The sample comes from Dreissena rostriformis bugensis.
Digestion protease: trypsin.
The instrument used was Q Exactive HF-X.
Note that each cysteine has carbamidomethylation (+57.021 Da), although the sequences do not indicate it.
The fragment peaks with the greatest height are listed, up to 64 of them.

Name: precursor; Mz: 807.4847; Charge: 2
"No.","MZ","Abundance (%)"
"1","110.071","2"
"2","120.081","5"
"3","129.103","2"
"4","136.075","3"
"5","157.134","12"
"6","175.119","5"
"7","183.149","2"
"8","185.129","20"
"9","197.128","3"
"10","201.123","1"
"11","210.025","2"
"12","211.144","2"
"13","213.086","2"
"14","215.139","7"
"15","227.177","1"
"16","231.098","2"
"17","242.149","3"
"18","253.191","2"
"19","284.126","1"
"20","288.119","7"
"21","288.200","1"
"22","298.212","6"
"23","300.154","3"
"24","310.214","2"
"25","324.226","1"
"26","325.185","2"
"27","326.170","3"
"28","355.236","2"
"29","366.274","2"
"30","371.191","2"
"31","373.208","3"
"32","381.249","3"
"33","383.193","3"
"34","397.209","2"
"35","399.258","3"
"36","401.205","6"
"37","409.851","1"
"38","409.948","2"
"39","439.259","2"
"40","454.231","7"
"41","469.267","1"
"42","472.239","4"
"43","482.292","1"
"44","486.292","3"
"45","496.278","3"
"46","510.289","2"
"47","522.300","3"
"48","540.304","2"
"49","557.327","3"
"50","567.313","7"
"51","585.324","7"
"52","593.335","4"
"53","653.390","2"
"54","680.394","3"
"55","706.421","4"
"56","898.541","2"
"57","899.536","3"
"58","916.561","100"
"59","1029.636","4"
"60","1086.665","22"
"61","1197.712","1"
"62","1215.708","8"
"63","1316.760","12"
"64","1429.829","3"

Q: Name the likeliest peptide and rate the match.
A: AILTEGIPILASFLR
ID confidence: very strong

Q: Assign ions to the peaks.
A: 120.081 immonium F | 157.134 a2 | 175.119 y1 | 183.149 int. IP-CO | 185.129 b2 | 197.128 int. LT-H2O | 211.144 int. IP | 213.086 int. TE-H2O | 215.139 int. LT | 227.177 int. IL | 231.098 int. TE | 288.119 int. TEG | 288.200 y2 | 298.212 b3 | 300.154 int. EGI | 324.226 int. IPI | 381.249 b4-H2O | 397.209 int. EGIP | 399.258 b4 | 401.205 int. LTEG | 510.289 b5-H2O | 522.300 y4 | 557.327 a6 | 567.313 b6-H2O | 585.324 b6 | 593.335 y5 | 680.394 b7-H2O | 706.421 y6 | 898.541 y8-H2O | 899.536 y8-NH3 | 916.561 y8 | 1029.636 y9 | 1086.665 y10 | 1197.712 y11-H2O | 1215.708 y11 | 1316.760 y12 | 1429.829 y13

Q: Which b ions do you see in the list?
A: b2, b3, b4 and b6.

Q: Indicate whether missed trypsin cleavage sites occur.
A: No site was missed.

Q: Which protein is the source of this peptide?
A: Uncharacterized protein (DPMN_021263, A0A9D4NNU3, Dreissena polymorpha), residues 51 to 65.